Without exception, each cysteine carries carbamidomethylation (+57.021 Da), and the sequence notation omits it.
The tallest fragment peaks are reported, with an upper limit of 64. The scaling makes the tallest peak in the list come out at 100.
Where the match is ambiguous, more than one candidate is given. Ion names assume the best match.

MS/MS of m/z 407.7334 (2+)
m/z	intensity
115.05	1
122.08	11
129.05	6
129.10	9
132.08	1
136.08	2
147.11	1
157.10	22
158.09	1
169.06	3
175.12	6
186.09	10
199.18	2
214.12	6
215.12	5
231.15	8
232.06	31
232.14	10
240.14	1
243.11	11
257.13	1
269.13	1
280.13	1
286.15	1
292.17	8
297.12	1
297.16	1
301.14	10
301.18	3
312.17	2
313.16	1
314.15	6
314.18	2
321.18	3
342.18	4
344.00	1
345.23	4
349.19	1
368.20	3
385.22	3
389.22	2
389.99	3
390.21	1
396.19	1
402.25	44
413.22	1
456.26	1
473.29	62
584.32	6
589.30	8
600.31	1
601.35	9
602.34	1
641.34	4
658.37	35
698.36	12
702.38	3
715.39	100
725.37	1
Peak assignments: 115.05 = internal-GG; 129.10 = a(2); 157.10 = b(2); 158.09 = y(1)-17; 175.12 = y(1); 186.09 = internal-GQ; 214.12 = b(3); 215.12 = y(2)-17; 232.14 = y(2); 243.11 = internal-GGQ; 257.13 = internal-GQA; 301.18 = y(6)^2; 314.15 = internal-GGQA; 314.18 = a(4); 321.18 = y(7)-17^2; 342.18 = b(4); 345.23 = y(3); 385.22 = y(4)-17; 396.19 = b(5)-17; 402.25 = y(4); 413.22 = b(5); 456.26 = y(5)-17; 473.29 = y(5); 584.32 = y(6)-17; 601.35 = y(6); 641.34 = y(7)-17; 658.37 = y(7); 698.36 = y(8)-17; 715.39 = y(8)
Leading candidate: VGGQAGLGR, very high, 99%
Mods: none
Chemical formula: C33H59N13O11
Monoisotopic mass: 813.4457 Da
Share of listed intensity explained: 76%
Backbone bonds with an ion: 8 of 8
From protein: EMILIN-1 (EMILIN1, Q9Y6C2)
Protein positions: 780-788
Taxon: Homo sapiens
Precursor neutral mass: 813.452 Da
Stretches of unproven order: none

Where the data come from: Sample from Homo sapiens. Fragmentation type: HCD.